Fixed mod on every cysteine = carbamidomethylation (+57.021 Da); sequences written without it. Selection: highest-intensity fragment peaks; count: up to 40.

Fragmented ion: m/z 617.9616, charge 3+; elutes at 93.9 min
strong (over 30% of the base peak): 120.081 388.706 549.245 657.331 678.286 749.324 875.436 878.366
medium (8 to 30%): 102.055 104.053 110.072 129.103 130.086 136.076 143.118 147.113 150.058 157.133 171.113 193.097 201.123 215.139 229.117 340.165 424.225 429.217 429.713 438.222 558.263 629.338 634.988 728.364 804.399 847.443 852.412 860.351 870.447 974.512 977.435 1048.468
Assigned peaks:
y1: 150.06
y4: 549.25
y5: 678.29
y6: 749.32
y7: 878.37
y8: 977.44
y9: 1048.47
b5: 558.26
b6: 657.33
b7: 804.40
b8: 875.44
b8 2+: 438.22
b9: 974.51
y7-H2O: 860.35
b8-H2O 2+: 429.22
b8-NH3 2+: 429.71
a6: 629.34
a8: 847.44
int. AV-CO: 143.12
int. AV: 171.11
int. VE-CO: 201.12
int. VE: 229.12
immonium E: 102.06
immonium M: 104.05
immonium F: 120.08
Sequences that fit:
#1 TERGNVFAVEAENREM | confident
PTMs: none
Elemental formula: C76H122N24O28S
Calculated monoisotopic mass: 1850.8581 Da
Mass error: +2.6 ppm
Intensity explained: 75%
Observed mass: 1850.863 Da

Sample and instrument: The sample analysed here came from Homo sapiens. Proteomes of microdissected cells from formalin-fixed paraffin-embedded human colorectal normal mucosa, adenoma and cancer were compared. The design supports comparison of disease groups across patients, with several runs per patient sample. The sample: material: colorectal tissue, microdissected cells (FFPE); clinical group: adenoma. Fragmentation was carried out by HCD.